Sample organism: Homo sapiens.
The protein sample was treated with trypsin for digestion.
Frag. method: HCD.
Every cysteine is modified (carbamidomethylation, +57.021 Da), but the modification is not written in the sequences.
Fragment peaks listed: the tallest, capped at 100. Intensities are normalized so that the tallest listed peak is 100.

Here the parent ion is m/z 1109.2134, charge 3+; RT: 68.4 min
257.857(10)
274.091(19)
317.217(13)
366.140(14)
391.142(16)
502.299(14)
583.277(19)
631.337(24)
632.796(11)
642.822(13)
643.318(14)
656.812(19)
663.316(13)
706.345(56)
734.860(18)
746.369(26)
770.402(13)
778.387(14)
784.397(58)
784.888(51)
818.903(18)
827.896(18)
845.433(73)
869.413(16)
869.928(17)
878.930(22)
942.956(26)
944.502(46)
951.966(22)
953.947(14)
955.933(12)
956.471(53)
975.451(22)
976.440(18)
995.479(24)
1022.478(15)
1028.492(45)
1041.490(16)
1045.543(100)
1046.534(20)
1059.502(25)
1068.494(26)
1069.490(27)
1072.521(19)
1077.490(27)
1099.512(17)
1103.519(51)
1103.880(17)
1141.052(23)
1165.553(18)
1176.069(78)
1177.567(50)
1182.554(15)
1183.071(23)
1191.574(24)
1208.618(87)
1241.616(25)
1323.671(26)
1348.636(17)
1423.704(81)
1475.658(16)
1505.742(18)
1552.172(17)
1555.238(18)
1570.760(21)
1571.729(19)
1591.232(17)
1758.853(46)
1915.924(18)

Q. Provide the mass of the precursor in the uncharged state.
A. A neutral mass of 3324.618 Da follows from (m/z − 1.00728) × 3.

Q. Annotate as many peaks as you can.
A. y10 (1045.543), y11 (1208.618), y13 (1423.704), y8 (845.433), b14++ (784.397), b12++ (706.345), precursor-NH3+++ (1103.519), y9 (944.502), y16 (1758.853), b9 (1028.492), y7 (746.369), b17-H2O++ (942.956), b19++ (1059.502), b18++ (995.479), y6 (631.337), b21++ (1191.574), b21-NH3++ (1183.071), b20++ (1141.052), b17++ (951.966), y14 (1570.760), b10++ (583.277), y20-NH3++ (1072.521), b11++ (656.812), b10 (1165.553), b15-H2O++ (818.903), b15++ (827.896), b13++ (734.860), b16-NH3++ (869.928), b16-H2O++ (869.413), b3-H2O (391.142), b21-H2O++ (1182.554), y5 (502.299), y3 (317.217)

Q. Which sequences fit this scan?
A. FTCSGKPIHHFVGVSTFSQYTVVDENAVAK, probability 99%

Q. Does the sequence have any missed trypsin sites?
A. No missed cleavages.

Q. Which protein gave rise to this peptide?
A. Alcohol dehydrogenase 1C (ADH1C, P00326), residues 131 to 160.